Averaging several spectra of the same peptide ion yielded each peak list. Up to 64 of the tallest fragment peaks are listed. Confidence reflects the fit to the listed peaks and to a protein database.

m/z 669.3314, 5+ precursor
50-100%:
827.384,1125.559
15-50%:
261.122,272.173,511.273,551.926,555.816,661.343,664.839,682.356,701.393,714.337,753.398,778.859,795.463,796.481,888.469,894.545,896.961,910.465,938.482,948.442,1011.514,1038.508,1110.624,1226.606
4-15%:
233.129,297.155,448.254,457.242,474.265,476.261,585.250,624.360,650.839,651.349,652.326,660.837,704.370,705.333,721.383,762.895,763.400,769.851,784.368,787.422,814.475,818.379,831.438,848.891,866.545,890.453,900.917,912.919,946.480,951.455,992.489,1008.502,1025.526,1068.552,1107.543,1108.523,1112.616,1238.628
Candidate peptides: {"PVSDADIEKLPYITFPEGSEEHTYLHAQR": "99%"}
PTMs: none
Formula: C150H224N38O49
Theoretical neutral mass: 3341.6204 Da
Matched intensity: 34%
Cleavages seen: 14 of 28
Order not shown by the fragments: P1-D6, I7-E8, K9-L10, P11-Y12, G18-E21, H26-R29
Explained peaks:
y4: 511.273
y5: 624.360
y6: 787.422
y7: 888.469
y8: 1025.526
y12++: 714.337
y13++: 778.859
y14+++: 551.926
y15++: 900.917
y16++: 951.455
b6: 585.250
b8: 827.384
b10: 1068.552
b12++: 664.839
b13++: 721.383
y8-NH3: 1008.502
y12-H2O++: 705.333
y13-H2O++: 769.851
y14-H2O++: 818.379
b14-H2O++: 762.895
b14-NH3++: 763.400

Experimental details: Origin (species): Escherichia coli. Fragmented by HCD.